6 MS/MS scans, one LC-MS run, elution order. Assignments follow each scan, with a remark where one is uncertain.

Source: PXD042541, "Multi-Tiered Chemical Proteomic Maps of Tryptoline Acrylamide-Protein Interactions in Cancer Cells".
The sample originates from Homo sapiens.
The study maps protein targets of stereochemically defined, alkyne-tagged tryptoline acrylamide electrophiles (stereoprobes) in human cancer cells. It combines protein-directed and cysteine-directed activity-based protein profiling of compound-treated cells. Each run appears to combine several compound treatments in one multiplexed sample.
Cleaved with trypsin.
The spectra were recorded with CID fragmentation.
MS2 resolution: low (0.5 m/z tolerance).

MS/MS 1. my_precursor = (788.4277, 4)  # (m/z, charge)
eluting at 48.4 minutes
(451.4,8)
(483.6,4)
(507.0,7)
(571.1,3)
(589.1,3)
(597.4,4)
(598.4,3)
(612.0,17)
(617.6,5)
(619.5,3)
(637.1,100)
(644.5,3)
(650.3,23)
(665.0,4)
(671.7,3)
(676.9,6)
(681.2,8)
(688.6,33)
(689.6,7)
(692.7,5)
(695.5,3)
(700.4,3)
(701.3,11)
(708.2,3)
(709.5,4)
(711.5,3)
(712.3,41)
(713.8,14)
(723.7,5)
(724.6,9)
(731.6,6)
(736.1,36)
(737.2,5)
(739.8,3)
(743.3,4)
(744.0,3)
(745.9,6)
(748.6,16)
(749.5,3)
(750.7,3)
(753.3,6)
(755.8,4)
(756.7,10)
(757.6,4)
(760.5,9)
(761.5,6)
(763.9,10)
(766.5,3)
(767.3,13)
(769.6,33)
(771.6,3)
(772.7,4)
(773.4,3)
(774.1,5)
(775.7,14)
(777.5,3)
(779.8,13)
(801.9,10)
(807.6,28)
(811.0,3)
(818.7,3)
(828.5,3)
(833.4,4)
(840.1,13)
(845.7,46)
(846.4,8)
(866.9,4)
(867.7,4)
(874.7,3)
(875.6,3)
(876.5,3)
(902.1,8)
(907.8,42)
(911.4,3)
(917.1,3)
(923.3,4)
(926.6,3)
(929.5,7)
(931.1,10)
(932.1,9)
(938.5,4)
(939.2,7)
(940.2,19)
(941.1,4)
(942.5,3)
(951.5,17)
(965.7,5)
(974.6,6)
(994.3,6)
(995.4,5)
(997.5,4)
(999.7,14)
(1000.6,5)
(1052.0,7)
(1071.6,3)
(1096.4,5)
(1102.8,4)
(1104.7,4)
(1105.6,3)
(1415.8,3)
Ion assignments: {"y1": 451.4, "y5 2+": 637.1, "y6 2+": 701.3, "y9 3+": 688.6, "y10 3+": 712.3, "y11 3+": 736.1, "y12 3+": 769.6, "y13 3+": 807.6, "y14 3+": 845.7, "y15 3+": 907.8, "y16 3+": 951.5, "b14 2+": 940.2, "b14-H2O 2+": 931.1}
Suggested sequence: LGEMWNNTAADDK(+304.21)QPYEK(+304.21)K(+304.21) 0.99
Calculated mass: 3149.6637 Da
Intensity explained: 46%
Cleavages seen: 11 of 18

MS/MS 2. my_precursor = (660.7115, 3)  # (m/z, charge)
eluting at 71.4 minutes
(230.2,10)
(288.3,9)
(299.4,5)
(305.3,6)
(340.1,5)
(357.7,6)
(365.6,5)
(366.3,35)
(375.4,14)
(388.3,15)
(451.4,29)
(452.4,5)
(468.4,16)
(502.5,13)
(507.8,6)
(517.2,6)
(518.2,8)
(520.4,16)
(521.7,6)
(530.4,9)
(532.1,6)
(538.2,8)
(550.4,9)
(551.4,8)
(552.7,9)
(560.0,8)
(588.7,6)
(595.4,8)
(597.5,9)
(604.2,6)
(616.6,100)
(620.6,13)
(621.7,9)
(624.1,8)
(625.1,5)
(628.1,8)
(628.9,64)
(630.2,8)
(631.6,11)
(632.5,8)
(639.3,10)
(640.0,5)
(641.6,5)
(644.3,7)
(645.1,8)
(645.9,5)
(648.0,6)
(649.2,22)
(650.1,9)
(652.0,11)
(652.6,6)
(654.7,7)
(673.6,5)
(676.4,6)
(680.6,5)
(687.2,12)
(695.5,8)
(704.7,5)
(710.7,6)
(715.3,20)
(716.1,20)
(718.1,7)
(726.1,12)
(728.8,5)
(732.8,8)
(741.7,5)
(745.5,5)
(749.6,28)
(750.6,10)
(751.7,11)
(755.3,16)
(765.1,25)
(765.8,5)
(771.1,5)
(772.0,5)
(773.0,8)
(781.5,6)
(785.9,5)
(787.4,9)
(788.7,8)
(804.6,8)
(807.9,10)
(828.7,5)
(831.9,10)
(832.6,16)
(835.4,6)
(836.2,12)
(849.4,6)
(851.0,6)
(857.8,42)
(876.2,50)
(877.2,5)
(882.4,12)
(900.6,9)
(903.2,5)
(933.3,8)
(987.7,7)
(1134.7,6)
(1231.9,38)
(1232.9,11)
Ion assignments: {"y2": 288.3, "y4": 530.4, "y6": 787.4, "y7": 900.6, "y8": 987.7, "y9": 1134.7, "y10": 1231.9, "y10 2+": 616.6, "y11 2+": 832.6, "y12 2+": 876.2, "b2": 230.2, "b4": 749.6, "b4 2+": 375.4, "b8 2+": 597.5, "b10 2+": 726.1, "b4 iso1": 750.6, "y10 iso1": 1232.9}
Suggested sequence: TQSK(+304.21)PFSIQELELR 0.99
Calculated mass: 1979.1012 Da
Intensity explained: 29%
Cleavages seen: 9 of 13

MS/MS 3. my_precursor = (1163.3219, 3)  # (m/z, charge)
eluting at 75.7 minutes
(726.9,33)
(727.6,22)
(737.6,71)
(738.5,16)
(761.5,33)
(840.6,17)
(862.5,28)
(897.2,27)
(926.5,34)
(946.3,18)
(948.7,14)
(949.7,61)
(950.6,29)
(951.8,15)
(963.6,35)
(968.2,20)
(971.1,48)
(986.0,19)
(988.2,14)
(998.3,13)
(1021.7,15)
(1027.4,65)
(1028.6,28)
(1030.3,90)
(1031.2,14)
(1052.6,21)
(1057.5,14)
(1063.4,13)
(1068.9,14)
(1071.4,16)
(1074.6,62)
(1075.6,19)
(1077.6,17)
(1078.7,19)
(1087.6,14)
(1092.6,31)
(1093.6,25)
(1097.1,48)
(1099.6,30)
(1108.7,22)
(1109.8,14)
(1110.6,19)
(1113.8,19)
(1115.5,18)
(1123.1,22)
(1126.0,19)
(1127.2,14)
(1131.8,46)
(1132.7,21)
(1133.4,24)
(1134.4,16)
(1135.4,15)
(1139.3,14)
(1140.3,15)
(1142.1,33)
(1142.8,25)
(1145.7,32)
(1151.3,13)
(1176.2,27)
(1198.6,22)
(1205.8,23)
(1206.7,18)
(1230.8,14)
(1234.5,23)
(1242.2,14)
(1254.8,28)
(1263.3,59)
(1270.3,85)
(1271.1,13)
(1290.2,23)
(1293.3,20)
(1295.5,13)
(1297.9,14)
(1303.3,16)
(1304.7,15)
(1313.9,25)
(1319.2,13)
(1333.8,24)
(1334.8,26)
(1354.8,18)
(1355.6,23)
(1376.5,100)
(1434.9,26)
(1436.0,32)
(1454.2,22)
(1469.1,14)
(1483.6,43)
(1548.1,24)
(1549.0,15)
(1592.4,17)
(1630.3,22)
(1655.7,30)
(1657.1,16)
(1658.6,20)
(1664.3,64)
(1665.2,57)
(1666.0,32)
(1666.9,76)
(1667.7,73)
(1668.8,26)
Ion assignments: {"y7": 761.5, "y8": 862.5, "y9": 963.6, "y10": 1092.6, "y11": 1205.8, "y12": 1333.8, "y13": 1434.9, "y20 2+": 1270.3, "y22 2+": 1376.5, "b1": 737.6, "b3": 949.7, "b9 2+": 971.1, "b12 2+": 1142.1, "b14 2+": 1263.3, "b15 2+": 1313.9, "b5-NH3": 1436.0, "b1 iso1": 738.5, "b3 iso1": 950.6, "y10 iso1": 1093.6, "y11 iso1": 1206.7}
Suggested sequence: (+304.21)-K(+304.21)PDAK(+304.21)PEN(+0.98)FITQIETTPTETASR 0.75; else (+304.21)-K(+304.21)PDAK(+304.21)PENFITQIETTPTETASR with an M+1 precursor 0.10
A deamidated peptide is hard to tell from a heavier isotope of the unmodified one.

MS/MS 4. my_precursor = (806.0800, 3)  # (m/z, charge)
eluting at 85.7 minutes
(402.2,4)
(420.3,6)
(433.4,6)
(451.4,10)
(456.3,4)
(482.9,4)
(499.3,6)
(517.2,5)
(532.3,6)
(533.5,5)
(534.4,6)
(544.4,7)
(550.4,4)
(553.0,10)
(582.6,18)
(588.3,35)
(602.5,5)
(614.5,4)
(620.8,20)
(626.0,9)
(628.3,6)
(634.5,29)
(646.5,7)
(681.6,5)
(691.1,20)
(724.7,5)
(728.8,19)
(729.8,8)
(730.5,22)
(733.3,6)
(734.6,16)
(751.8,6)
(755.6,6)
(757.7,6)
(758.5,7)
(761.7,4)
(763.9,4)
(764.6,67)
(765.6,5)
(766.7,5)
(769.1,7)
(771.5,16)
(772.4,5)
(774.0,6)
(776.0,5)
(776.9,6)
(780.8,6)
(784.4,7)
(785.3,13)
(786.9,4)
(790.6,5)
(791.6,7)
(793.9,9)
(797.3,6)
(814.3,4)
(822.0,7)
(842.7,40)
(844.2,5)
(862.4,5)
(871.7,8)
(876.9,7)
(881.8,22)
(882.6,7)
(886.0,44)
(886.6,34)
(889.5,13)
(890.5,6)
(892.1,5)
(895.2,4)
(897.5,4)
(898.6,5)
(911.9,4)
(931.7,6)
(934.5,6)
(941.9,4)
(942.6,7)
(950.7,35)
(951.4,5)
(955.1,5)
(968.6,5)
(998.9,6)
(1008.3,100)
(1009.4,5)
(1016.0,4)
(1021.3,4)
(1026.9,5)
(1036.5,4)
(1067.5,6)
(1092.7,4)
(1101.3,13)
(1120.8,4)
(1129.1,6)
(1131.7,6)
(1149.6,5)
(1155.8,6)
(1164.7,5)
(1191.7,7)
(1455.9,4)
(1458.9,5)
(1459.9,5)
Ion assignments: {"y1": 451.4, "y7 2+": 553.0, "y8 2+": 634.5, "y9 2+": 691.1, "y10 2+": 764.6, "y12 2+": 842.7, "y13 2+": 886.0, "y14 2+": 950.7, "y15 2+": 1008.3, "y16 2+": 1101.3, "y16 3+": 734.6, "b4": 402.2, "b5": 517.2, "b7": 733.3, "b9": 889.5, "b10": 1036.5, "b11": 1149.6, "b9 iso1": 890.5}
Suggested sequence: SGAWDESGVFIYTTSNHIK(+304.21) 0.99
Calculated mass: 2415.2031 Da
Intensity explained: 41%
Cleavages seen: 10 of 18

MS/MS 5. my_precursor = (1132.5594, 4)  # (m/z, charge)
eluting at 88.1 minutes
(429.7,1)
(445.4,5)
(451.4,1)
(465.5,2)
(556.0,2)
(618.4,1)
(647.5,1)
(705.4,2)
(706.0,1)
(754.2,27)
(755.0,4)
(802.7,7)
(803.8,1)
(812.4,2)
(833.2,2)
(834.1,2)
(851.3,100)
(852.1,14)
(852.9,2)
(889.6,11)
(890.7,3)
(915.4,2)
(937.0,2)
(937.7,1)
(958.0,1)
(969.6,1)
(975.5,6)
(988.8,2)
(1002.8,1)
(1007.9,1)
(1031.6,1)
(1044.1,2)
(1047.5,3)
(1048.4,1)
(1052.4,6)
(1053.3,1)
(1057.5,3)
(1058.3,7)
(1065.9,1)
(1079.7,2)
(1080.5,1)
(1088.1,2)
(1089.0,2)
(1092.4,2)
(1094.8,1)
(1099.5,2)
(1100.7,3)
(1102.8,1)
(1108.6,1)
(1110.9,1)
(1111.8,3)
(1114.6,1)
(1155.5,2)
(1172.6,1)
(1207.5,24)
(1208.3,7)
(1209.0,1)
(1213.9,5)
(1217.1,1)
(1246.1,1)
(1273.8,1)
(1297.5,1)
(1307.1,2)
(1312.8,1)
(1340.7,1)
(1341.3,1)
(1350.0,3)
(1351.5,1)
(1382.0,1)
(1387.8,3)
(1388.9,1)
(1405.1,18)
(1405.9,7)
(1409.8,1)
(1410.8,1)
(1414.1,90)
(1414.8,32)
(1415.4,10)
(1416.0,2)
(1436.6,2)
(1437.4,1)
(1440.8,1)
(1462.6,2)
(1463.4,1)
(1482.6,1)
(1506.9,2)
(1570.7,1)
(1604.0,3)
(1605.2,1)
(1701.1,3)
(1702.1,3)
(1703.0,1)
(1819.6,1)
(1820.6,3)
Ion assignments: {"y5": 889.6, "y5 2+": 445.4, "y9 2+": 705.4, "y10 2+": 754.2, "y11": 1604.0, "y11 2+": 802.7, "y12 2+": 851.3, "b11": 1387.8, "b20 2+": 1207.5, "b24 2+": 1414.1, "b24-H2O 2+": 1405.1, "y5 iso1": 890.7, "b11 iso1": 1388.9}
Suggested sequence: (+304.21)-AAEAAASAYYNPGNPHN(+0.98)VYM(+15.99)PTSQPPPPPYYPPEDK(+304.21) 0.35; else (+304.21)-AAEAAASAYYNPGNPHNVYM(+15.99)PTSQPPPPPYYPPEDK(+304.21) with an M+1 precursor 0.20; else (+304.21)-AAEAAASAYYNPGN(+0.98)PHNVYM(+15.99)PTSQPPPPPYYPPEDK(+304.21) 0.15; else (+304.21)-AAEAAASAYYN(+0.98)PGNPHNVYM(+15.99)PTSQPPPPPYYPPEDK(+304.21) 0.10

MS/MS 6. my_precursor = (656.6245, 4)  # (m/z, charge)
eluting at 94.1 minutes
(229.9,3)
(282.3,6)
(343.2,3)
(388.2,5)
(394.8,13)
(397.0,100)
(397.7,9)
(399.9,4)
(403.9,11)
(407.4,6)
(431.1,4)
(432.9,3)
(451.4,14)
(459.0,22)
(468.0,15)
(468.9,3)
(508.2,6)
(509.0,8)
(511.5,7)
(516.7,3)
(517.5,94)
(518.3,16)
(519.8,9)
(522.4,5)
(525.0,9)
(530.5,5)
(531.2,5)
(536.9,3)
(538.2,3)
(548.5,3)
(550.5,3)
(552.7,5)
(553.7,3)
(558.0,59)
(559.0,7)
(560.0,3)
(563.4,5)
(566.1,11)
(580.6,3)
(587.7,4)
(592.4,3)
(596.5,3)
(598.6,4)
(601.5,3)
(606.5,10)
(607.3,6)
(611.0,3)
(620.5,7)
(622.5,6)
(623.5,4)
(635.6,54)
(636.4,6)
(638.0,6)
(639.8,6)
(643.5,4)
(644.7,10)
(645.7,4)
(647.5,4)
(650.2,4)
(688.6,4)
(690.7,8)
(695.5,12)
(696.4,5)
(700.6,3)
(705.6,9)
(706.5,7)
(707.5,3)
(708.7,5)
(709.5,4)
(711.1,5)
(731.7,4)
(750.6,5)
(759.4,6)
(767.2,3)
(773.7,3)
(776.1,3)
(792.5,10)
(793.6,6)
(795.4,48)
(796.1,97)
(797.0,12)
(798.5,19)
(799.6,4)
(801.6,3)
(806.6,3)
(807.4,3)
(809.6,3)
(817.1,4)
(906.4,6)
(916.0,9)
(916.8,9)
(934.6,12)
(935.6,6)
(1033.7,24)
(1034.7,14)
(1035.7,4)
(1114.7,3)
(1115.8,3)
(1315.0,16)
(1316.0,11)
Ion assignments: {"y5": 511.5, "y7": 695.5, "y8": 792.5, "y8 2+": 397.0, "y12": 1114.7, "y12 2+": 558.0, "y13 2+": 606.5, "y15 2+": 690.7, "y17 2+": 795.4, "b3": 592.4, "b4": 705.6, "b5": 806.6, "b5 2+": 403.9, "b6": 934.6, "b6 2+": 468.0, "b7": 1033.7, "b7 2+": 517.5, "b8 2+": 566.1, "b10": 1315.0, "b16 2+": 916.0, "y7 iso1": 696.4, "y8 iso1": 793.6, "b6 iso1": 935.6, "b7 iso1": 1034.7, "b10 iso1": 1316.0}
Suggested sequence: (+304.21)-EGTLTQVPLAPPPPGAPPSPAPAR with an M+1 precursor 0.99
Calculated mass: 2621.4502 Da
Intensity explained: 48%
Cleavages seen: 13 of 23